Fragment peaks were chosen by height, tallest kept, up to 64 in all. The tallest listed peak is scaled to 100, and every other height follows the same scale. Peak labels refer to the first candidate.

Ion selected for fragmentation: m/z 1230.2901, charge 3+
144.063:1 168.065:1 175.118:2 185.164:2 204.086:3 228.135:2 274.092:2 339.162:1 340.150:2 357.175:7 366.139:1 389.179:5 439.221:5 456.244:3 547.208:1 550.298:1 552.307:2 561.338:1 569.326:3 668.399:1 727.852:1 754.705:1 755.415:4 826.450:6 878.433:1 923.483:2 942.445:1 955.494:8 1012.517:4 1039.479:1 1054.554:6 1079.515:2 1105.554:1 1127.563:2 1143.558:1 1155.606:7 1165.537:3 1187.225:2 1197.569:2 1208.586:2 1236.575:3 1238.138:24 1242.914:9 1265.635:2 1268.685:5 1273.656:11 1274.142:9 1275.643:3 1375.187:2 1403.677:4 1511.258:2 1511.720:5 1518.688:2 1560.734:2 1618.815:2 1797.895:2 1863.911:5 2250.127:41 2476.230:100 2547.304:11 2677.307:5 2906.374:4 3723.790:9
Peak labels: 175.118 -> y1 +R | 561.338 -> y5 | 755.415 -> y7 +GH | 826.450 -> y8 +A | 955.494 -> y9 +E | 1054.554 -> y10 +V | 1155.606 -> y11 +T | 1268.685 -> y12 +L | 1797.895 -> y17 | 2250.127 -> y21 | 1238.138 -> y24^2+ +PGA | 1273.656 -> y25^2+ +A | 2677.307 -> y26 +M | 2906.374 -> y29 +TGA | 1511.258 -> y30^2+ +D | 228.135 -> b2 +QV | 357.175 -> b3 +E | 456.244 -> b4 +V | 569.326 -> b5 +I | 668.399 -> b6 +V | 1012.517 -> b10 | 1143.558 -> b11 +M | 339.162 -> b3-H2O | 340.150 -> b3-NH3 | 439.221 -> b4-NH3 | 552.307 -> b5-NH3 | 923.483 -> b9-H2O | 1197.569 -> b12-NH3 | 550.298 -> internal PGAPQV
Putative IDs:
1. QVEVIVDTGAMAPGAPQVQAEEAELTVEAGHTATLR [0.99]
Mods: none
Chemical formula: C157H258N44O56S
Calculated mass: 3687.8414 Da
Precursor error: +1.9 ppm
Matched intensity: 45%

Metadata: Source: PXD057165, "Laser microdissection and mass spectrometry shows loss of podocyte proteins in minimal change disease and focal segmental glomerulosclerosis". Sample from Homo sapiens. Experimental condition: material: kidney glomeruli (laser-microdissected, FFPE biopsy); clinical group: minimal change disease. Digestion: trypsin. The instrument used was Q Exactive.